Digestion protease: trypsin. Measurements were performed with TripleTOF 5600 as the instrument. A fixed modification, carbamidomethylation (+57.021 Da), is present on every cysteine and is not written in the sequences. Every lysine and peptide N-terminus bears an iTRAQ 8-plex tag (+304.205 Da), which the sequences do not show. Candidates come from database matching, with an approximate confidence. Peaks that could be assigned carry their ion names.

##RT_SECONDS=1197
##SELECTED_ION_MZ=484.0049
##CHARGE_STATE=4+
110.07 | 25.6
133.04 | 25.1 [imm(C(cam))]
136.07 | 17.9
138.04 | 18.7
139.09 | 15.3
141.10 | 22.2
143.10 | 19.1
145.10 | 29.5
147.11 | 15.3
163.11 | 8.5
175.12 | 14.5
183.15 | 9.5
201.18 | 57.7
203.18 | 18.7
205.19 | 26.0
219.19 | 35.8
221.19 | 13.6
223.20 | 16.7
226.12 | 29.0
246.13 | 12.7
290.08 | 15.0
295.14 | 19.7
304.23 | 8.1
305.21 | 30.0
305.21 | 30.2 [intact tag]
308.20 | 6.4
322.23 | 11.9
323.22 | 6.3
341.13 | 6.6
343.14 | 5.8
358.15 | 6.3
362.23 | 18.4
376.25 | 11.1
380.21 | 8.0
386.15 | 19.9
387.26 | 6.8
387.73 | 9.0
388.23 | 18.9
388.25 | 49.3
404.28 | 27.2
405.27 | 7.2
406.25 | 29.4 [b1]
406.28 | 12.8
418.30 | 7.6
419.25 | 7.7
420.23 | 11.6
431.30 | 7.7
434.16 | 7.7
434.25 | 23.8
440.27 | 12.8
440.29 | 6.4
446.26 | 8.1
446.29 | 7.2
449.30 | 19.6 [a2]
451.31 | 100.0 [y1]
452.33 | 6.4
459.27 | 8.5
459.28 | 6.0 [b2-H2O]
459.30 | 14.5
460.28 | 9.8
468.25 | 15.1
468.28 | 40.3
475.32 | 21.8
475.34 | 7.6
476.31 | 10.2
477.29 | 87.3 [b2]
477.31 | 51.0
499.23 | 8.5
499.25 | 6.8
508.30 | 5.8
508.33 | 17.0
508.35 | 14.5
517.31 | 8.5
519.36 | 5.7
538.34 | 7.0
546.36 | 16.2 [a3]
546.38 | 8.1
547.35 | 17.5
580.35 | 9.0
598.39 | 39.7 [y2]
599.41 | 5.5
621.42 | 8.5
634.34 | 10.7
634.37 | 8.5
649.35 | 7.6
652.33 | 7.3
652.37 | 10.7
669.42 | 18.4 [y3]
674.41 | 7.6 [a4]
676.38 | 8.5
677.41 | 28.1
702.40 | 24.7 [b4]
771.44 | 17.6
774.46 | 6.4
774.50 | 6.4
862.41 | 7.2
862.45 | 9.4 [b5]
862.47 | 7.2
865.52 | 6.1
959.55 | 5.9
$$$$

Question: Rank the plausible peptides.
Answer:
1) TAPQCLCEAFK - 0.99

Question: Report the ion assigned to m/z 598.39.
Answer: That's y2 at m/z 598.39, in other words the last 2 residues (FK), charge 1+.